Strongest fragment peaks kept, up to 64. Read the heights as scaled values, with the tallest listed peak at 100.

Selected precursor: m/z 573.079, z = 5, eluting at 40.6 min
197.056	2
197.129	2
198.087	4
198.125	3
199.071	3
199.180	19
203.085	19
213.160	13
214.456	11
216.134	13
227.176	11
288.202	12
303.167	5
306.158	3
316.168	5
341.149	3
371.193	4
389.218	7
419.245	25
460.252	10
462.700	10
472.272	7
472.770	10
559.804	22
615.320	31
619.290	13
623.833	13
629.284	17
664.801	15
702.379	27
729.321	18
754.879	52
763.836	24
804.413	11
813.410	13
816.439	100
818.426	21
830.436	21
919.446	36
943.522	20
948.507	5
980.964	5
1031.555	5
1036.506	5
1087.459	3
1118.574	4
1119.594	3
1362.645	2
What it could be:
  YGPPHEPDGHGLAESAQSSKPSNVMLR (prob. 0.90)
Modified residues: none
Bonds covered: 12 of 26
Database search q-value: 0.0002
Protein's organism: Mus musculus
Ions assigned: y7 = 816.44, y5-NH3 = 615.32, y3 = 419.25, b15-H2O++ = 763.84, y10++ = 559.80, b2-H2O = 203.09, b14++ = 729.32, b12++ = 629.28, b13++ = 664.80, SK internal = 216.13, y11++ = 623.83, y2 = 288.20, y8++ = 472.77, y9 = 1031.56, SSK internal = 303.17, GLAE internal = 371.19, b10 = 1087.46, b6++ = 341.15, SK-H2O internal = 198.13

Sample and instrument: The material is from Mus musculus. Recorded for this sample: material: nuclear extract; extract: GFP-trap immunoprecipitate. The enzyme used for digestion was trypsin. The instrument in this experiment was Q Exactive HF-X; ions were fragmented by HCD.